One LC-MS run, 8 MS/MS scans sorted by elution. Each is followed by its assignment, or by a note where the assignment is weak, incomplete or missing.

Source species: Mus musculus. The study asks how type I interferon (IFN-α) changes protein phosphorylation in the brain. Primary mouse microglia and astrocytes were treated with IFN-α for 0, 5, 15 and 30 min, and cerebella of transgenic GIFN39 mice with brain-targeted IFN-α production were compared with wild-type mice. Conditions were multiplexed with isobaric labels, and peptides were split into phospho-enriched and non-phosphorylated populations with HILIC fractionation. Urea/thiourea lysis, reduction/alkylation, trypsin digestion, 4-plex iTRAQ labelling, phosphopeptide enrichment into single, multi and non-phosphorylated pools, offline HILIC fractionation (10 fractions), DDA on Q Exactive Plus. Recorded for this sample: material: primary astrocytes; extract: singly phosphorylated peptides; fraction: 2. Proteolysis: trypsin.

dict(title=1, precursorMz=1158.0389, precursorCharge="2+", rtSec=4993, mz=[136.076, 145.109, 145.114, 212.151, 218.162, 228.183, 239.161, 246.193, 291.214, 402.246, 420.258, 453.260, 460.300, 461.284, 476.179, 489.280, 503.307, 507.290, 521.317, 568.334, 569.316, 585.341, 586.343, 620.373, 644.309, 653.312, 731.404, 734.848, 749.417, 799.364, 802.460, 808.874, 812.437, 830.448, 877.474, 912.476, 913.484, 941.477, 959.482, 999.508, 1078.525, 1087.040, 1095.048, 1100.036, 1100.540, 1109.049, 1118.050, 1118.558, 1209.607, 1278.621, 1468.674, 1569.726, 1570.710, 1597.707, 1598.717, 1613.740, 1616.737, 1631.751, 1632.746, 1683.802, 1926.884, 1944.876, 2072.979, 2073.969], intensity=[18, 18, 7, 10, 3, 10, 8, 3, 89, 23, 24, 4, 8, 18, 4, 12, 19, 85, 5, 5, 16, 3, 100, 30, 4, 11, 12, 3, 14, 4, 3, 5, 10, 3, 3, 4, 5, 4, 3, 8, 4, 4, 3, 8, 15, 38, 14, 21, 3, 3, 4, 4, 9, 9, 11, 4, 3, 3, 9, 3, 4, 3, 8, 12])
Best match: (itraq4)-TTRT(ph)PEEGGYSYEISEK(itraq4) (0.95)
Peak annotations: 136.076 immonium Y, 145.109 whole tag, 218.162 a1+, 291.214 y1+, 402.246 y2-H2O+, 420.258 y2+, 489.280 y3-H2O+, 503.307 b3+, 507.290 y3+, 586.343 b4-H3PO4+, 620.373 y4+, 653.312 b11-H3PO4++, 731.404 y5-H2O+, 734.848 b12-H3PO4++, 749.417 y5+, 799.364 b13-H3PO4++, 812.437 b6-H3PO4+, 912.476 y6+, 913.484 y6+ iso1, 941.477 b7-H3PO4+, 999.508 y7+, 1109.049 prec-H3PO4++, 1468.674 b12-H3PO4+, 1597.707 b13-H3PO4+, 1598.717 b13-H3PO4+ iso1, 1613.740 y13-H2O+, 1631.751 y13+, 1926.884 b16-H3PO4+

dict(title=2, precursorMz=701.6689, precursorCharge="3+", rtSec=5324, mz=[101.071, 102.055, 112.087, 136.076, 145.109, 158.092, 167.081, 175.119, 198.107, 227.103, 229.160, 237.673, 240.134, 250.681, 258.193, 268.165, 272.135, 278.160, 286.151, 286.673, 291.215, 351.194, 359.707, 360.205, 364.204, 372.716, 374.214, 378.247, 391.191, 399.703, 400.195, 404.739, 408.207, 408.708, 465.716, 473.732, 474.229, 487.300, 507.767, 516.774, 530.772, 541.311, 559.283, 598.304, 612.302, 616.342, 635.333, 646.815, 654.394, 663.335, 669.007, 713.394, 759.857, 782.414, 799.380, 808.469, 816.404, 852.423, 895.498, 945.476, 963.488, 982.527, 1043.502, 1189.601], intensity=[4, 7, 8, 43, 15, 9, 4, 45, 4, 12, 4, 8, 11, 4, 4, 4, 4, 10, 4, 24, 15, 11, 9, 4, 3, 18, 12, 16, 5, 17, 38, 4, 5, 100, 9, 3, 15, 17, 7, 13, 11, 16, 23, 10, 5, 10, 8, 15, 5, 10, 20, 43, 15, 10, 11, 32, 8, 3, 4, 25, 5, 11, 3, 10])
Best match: (itraq4)-RRDEDMLYS(ph)PELAQR (0.99)
Peak annotations: 101.071 immonium Q, 102.055 immonium E, 112.087 immonium R-NH3, 136.076 immonium Y, 145.109 whole tag, 158.092 y1-NH3+, 175.119 y1+, 227.103 internal PE, 229.160 b2++, 272.135 internal RD, 278.160 b3-NH3++, 286.151 y2-NH3+, 286.673 b3++, 351.194 b4++, 374.214 y3+, 399.703 b5-H2O++, 400.195 b5-NH3++, 408.708 b5++, 465.716 b6-NH3++, 474.229 b6++, 487.300 y4+, 530.772 b7++, 612.302 b8++, 616.342 y5+, 646.815 b9-H3PO4++, 669.007 prec-H3PO4+++, 713.394 y6+, 759.857 b11-H3PO4++, 782.414 y7-H3PO4+, 799.380 b5-NH3+, 816.404 b5+, 945.476 y8-H3PO4+, 1043.502 b7-NH3+, 1189.601 y10-H3PO4+

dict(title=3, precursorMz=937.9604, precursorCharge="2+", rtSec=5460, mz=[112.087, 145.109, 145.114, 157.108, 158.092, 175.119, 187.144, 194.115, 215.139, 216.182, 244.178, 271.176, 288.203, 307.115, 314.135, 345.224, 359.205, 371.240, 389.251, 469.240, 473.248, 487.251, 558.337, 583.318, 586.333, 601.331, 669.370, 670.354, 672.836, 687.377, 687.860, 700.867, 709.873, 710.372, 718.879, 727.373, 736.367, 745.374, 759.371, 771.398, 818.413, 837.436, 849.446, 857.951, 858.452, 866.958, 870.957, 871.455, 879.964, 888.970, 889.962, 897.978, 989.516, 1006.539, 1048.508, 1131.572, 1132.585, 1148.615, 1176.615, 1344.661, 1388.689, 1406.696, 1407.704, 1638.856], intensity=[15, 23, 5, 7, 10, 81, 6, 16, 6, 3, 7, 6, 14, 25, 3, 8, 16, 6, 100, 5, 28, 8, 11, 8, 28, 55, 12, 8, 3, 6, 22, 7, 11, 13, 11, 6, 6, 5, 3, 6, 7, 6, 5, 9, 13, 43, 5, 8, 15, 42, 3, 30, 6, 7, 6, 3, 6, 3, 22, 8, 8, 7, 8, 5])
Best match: (itraq4)-VDNLTYRTS(ph)PDTLR (0.99)
Peak annotations: 112.087 immonium R-NH3, 145.109 whole tag, 157.108 y1-H2O+, 158.092 y1-NH3+, 175.119 y1+, 187.144 internal LT-CO, 215.139 internal LT, 216.182 a1+, 244.178 b1+, 271.176 y2-NH3+, 288.203 y2+, 314.135 internal PDT, 359.205 b2+, 371.240 y3-H2O+, 389.251 y3+, 473.248 b3+, 487.251 y4-NH3+, 558.337 a4+, 583.318 y5-H2O+, 586.333 b4+, 601.331 y5+, 669.370 b5-H2O+, 670.354 b5-NH3+, 687.377 b5+, 709.873 y12-H3PO4++, 710.372 y12-H3PO4++ iso1, 745.374 b12-H3PO4++, 771.398 y7-H3PO4+, 888.970 prec-H3PO4++, 989.516 b7-NH3+, 1006.539 b7+, 1176.615 b9-H3PO4+, 1388.689 b11-H3PO4+

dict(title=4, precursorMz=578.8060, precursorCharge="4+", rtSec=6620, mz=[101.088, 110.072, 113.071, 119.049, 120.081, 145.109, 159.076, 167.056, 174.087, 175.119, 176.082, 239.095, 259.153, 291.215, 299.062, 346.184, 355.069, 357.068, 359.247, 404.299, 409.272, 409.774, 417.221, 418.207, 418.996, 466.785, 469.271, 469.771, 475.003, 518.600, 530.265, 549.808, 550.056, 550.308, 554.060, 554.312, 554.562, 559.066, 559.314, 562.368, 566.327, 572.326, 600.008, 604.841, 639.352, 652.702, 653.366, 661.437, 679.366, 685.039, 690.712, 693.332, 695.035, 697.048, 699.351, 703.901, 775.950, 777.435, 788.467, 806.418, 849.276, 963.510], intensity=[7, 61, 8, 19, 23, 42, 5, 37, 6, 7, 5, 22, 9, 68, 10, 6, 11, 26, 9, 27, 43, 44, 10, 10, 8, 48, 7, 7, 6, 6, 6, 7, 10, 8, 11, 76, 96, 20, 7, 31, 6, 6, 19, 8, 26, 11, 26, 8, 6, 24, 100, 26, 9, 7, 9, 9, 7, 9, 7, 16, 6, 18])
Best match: (itraq4)-NSATFK(itraq4)S(ph)FEDRVGTIK(itraq4) (0.95)
Peak annotations: 120.081 immonium F, 145.109 whole tag, 259.153 b1+, 291.215 y1+, 346.184 b2+, 404.299 y2+, 409.272 y6++, 409.774 y6++ iso1, 417.221 b3+, 466.785 y7++, 469.271 b6++, 469.771 b6++ iso1, 554.312 prec-H3PO4++++, 554.562 prec-H3PO4++++ iso1, 562.368 y4+, 604.841 y9++, 639.352 y10-H3PO4++, 661.437 y5+, 699.351 b10-H3PO4++

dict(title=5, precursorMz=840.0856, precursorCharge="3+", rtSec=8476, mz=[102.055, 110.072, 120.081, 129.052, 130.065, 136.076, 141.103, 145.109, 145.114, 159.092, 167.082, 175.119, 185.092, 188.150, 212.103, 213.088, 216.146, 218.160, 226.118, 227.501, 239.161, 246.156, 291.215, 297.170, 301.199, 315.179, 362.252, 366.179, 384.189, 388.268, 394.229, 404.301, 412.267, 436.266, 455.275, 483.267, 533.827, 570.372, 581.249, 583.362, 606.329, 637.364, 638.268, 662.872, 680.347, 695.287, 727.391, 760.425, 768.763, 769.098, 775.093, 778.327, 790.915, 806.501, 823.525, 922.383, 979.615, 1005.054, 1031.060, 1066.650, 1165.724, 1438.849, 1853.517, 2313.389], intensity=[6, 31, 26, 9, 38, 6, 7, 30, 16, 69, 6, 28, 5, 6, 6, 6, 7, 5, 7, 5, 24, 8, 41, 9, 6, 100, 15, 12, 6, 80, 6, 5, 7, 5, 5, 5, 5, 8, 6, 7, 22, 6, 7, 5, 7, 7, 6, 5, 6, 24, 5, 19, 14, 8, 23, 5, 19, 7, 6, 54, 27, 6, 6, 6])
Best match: (itraq4)-TS(ph)PAGGTWSSVVSGVPRLS(ph)PK(itraq4) (0.99)
Peak annotations: 145.109 whole tag, 159.092 immonium W, 218.160 a1+, 226.118 internal PAG, 246.156 b1+, 291.215 y1+, 315.179 b2-H3PO4+, 384.189 internal PAGGT, 388.268 y2+, 412.267 y6-H3PO4++, 483.267 b4-H3PO4+, 533.827 y9-H3PO4++, 570.372 y4-H3PO4+, 581.249 b4+, 583.362 y10-H3PO4++, 638.268 b5+, 695.287 b6+, 778.327 b7-H2O+, 823.525 y6-H3PO4+, 979.615 y8-H3PO4+, 1066.650 y9-H3PO4+, 1165.724 y10-H3PO4+, 1438.849 y13-H3PO4+

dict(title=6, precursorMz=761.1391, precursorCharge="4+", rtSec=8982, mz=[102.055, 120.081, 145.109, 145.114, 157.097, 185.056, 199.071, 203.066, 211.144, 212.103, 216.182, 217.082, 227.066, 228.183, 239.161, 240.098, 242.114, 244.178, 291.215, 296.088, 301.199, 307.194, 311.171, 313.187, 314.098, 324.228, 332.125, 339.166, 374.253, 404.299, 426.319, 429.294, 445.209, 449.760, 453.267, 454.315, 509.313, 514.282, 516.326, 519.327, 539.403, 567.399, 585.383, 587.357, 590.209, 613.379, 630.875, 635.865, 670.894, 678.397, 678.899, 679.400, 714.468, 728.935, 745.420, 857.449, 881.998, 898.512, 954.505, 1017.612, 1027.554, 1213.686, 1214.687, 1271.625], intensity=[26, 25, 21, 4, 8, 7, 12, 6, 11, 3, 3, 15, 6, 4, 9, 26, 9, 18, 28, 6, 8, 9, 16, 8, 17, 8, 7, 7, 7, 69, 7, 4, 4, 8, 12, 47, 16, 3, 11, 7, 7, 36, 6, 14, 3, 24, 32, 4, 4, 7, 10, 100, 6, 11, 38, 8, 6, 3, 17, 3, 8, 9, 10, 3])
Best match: (itraq4)-VPLLFS(ph)DEEDSEVPSGVK(itraq4)PEDLK(itraq4) (0.99)
Peak annotations: 102.055 immonium E, 120.081 immonium F, 145.109 whole tag, 157.097 internal GV, 185.056 internal DS-H2O, 199.071 internal SE-H2O, 203.066 internal DS, 211.144 internal PL, 216.182 a1+, 217.082 internal SE, 242.114 internal PSG, 244.178 b1+, 291.215 y1+, 324.228 internal PLL, 404.299 y2+, 426.319 a3+, 429.294 internal GVK(itraq4), 453.267 y10+++, 454.315 b3+, 509.313 y6++, 516.326 internal SGVK(itraq4), 519.327 y3+, 539.403 a4+, 567.399 b4+, 587.357 y8++, 613.379 internal PSGVK(itraq4), 630.875 y9++, 670.894 y10-NH3++, 679.400 y10++, 714.468 b5+, 728.935 y11++, 745.420 y5+, 898.512 b7-H3PO4+, 1017.612 y6+, 1027.554 b8-H3PO4+, 1271.625 b10-H3PO4+

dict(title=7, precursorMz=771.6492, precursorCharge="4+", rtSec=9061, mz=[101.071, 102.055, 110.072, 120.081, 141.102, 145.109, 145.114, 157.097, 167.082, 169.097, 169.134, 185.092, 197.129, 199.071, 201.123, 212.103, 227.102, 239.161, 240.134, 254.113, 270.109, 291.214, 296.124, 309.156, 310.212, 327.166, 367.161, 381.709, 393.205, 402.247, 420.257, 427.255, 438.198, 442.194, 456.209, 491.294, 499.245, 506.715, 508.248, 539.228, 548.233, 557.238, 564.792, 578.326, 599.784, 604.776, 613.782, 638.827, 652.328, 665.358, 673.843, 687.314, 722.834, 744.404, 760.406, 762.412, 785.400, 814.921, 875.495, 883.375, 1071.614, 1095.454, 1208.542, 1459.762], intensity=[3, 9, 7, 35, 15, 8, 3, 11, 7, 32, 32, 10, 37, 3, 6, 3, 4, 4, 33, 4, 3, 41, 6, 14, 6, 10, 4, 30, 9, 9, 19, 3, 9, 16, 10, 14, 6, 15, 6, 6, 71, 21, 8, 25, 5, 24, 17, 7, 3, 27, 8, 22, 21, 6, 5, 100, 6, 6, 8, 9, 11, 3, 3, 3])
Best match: (itraq4)-RGSGS(ph)VDETLFALPAASEPVIPSSAEK(itraq4) (0.65) / (itraq4)-RGS(ph)GSVDETLFALPAASEPVIPSSAEK(itraq4) (0.25)
Localization is not certain.
Peak annotations, assuming the first: 102.055 immonium E, 120.081 immonium F, 141.102 internal PA-CO, 145.109 whole tag, 157.097 internal PS-CO, 167.082 internal PS-H2O, 169.097 internal PA, 169.134 internal PV-CO, 185.092 internal PS, 197.129 internal PV, 227.102 internal EP, 240.134 internal PAA, 291.214 y1+, 310.212 internal PVI, 327.166 internal PAAS, 381.709 y6++, 393.205 b7-H3PO4++, 402.247 y2-H2O+, 420.257 y2+, 427.255 b3-H2O+, 442.194 b7++, 456.209 internal PAASE, 491.294 y3+, 506.715 b8++, 508.248 b9-H3PO4++, 548.233 b9-H2O++, 557.238 b9++, 564.792 b10-H3PO4++, 578.326 y4+, 604.776 b10-H2O++, 613.782 b10++, 665.358 y5+, 673.843 b12-H3PO4++, 687.314 b11++, 722.834 b12++, 744.404 y6-H2O+, 762.412 y6+, 785.400 b7-H3PO4+, 875.495 y7+, 883.375 b7+, 1071.614 y9+, 1095.454 b9-H2O+, 1208.542 b10-H2O+, 1459.762 b13-H3PO4+

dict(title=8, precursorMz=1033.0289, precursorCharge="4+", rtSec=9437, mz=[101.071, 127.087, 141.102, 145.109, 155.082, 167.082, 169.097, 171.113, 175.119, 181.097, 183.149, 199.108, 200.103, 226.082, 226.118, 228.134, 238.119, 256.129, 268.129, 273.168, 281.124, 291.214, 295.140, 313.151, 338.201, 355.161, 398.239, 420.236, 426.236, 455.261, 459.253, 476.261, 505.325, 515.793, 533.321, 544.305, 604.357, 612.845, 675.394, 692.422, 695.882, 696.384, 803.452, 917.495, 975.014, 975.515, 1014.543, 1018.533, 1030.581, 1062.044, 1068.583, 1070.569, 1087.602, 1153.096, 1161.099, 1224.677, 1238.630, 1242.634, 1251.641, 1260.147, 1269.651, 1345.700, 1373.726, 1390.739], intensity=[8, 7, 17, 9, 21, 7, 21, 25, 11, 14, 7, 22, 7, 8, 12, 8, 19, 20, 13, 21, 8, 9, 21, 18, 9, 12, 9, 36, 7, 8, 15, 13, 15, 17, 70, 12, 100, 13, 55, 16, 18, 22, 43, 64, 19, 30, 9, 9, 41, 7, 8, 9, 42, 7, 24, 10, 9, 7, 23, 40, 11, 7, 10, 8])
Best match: (itraq4)-QFIAAQNLGPASGLPTPTSSPSSSSLPS(ph)PLSPTPRPFGR (0.98)
Peak annotations: 101.071 immonium Q, 127.087 internal GP-CO, 141.102 internal PA-CO, 145.109 whole tag, 155.082 internal GP, 169.097 internal PA, 171.113 internal LG, 175.119 y1+, 181.097 internal PT-H2O, 199.108 internal PT, 200.103 internal AQ, 226.118 internal GPA, 228.134 internal NL, 238.119 internal PAS-H2O, 256.129 internal PAS, 273.168 b1+, 313.151 internal GPAS, 420.236 b2+, 426.236 internal PASGL, 455.261 y8-H2O++, 476.261 y4+, 505.325 a3+, 533.321 b3+, 604.357 b4+, 612.845 y11++, 675.394 b5+, 695.882 y13-H3PO4++, 696.384 internal PTPRPF, 803.452 b6+, 917.495 b7+, 975.014 y19-H3PO4++, 975.515 y19-H3PO4++ iso1, 1014.543 y9+, 1018.533 y20-H3PO4++, 1030.581 b8+, 1062.044 y21-H3PO4++, 1070.569 b9-NH3+, 1087.602 b9+, 1161.099 y23-H3PO4++, 1224.677 y11+, 1260.147 y25-H3PO4++